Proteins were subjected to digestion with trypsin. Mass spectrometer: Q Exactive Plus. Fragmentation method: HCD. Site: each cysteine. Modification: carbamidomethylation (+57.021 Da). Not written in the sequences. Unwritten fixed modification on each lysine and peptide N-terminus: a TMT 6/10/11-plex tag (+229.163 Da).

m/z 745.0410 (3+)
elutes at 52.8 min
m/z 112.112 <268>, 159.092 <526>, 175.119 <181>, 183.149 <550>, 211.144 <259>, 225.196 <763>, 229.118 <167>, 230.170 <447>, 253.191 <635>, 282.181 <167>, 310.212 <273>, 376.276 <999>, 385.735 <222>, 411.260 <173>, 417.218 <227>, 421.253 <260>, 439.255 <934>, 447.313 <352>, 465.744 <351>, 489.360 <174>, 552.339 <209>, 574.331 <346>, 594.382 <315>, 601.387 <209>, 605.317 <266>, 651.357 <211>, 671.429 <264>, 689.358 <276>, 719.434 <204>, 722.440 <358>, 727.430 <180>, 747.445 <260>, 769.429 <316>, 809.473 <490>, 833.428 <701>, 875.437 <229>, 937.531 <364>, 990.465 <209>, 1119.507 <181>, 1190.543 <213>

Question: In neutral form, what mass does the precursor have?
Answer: It is 2232.101 Da, since (m/z − 1.00728) × 3 gives that value.

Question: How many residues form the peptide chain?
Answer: 17 residues.

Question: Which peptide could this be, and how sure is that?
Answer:
- VEM[Oxidation]LDPLAEDWDANLTR: 99%

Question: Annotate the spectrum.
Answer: 159.092 is W immonium | 175.119 is y1 | 230.170 is tag ion | 282.181 is internal PLA | 439.255 is internal LDPL | 574.331 is y5 | 605.317 is b3 | 689.358 is y6 | 769.429 is b5-64 | 833.428 is b5 | 875.437 is y7 | 990.465 is y8 | 1119.507 is y9 | 1190.543 is y10